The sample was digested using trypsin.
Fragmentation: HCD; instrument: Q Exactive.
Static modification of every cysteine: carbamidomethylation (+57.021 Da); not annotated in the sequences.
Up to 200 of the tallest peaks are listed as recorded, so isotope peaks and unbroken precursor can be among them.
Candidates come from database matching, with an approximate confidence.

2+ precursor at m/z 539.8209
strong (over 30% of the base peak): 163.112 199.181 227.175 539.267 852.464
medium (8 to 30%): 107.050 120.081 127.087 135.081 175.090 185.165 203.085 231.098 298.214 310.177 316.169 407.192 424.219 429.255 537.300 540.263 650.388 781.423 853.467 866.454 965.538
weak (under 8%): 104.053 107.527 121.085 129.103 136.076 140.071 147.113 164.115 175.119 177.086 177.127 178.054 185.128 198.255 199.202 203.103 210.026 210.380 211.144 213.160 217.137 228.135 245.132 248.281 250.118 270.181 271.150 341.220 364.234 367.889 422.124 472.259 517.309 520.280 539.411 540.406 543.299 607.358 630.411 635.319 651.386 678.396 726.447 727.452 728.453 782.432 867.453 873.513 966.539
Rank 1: LLAMLLNYK
Assignment confidence: 99%
Formula: C51H87N11O12S | Theoretical neutral mass: 1077.6256 Da | Share of listed intensity explained: 58% | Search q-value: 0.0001
Interpreted peaks:
ion	m/z
a2	199.181
y7	852.464
b2	227.175
y3	424.219
y4	537.300
y5	650.388
int LAM	316.169
y6	781.423
int AM	203.085
y7 13C	853.467
y2	310.177
b3	298.214
y3-NH3	407.192
y8	965.538
int AM-CO	175.090
b4	429.255
imm(M)	104.053
int LLN	341.220
y8 13C	966.539
imm(Y)	136.076
y1-H2O	129.103
y5 13C	651.386
int LA	185.128
int LN	228.135
int ML	245.132
y1	147.113
y4-NH3	520.280
y6 13C	782.432
int MLLN	472.259
int ML-CO	217.137